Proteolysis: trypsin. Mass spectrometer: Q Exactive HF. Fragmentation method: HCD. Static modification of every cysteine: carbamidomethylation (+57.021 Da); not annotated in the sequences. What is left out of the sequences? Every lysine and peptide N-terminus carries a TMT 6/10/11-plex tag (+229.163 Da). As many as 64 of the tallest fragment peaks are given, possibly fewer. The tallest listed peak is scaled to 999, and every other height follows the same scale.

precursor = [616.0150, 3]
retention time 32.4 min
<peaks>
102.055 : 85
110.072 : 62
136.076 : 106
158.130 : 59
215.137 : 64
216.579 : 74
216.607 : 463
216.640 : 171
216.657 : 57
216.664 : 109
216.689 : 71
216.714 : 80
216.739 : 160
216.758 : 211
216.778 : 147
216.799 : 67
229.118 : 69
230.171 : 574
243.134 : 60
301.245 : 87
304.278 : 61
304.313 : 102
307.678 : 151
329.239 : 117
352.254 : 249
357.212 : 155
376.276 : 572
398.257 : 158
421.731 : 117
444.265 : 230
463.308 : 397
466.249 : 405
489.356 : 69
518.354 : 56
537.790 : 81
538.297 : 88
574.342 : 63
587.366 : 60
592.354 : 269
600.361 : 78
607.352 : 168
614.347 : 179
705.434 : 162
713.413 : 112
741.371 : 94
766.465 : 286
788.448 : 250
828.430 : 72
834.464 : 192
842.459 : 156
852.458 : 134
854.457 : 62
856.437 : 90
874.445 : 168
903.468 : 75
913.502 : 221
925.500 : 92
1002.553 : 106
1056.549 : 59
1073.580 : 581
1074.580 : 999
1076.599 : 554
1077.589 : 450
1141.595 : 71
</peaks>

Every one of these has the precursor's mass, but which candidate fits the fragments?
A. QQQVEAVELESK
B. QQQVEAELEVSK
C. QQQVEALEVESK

The answer is A.

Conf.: 0.99
Peak labels: 376.28 is y(1), 463.31 is y(2), 592.35 is y(3), 705.43 is y(4), 834.46 is y(5), 614.35 is b(3), 713.41 is b(4), 842.46 is b(5), 913.50 is b(6), 1141.60 is b(8), 574.34 is y(3)-H2O, 102.06 is immonium E, 230.17 is intact tag